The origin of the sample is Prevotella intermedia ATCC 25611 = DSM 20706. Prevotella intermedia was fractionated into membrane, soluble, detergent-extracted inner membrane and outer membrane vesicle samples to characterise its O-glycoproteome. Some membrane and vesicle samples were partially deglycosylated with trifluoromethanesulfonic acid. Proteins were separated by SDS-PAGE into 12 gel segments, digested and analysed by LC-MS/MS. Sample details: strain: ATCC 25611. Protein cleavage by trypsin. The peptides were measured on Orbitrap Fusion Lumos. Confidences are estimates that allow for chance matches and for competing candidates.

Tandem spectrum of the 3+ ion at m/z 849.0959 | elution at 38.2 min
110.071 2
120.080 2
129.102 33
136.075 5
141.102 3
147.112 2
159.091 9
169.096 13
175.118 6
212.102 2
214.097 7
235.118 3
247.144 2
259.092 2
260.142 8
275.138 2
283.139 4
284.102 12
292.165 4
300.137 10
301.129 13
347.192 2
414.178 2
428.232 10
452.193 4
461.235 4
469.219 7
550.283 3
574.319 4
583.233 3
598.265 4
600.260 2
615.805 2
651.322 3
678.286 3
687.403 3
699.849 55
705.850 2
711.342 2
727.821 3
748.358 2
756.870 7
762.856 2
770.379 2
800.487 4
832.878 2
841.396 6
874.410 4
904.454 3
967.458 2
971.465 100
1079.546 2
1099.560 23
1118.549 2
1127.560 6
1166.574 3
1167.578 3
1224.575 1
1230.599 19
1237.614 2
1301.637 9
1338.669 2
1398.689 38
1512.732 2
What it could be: no confident match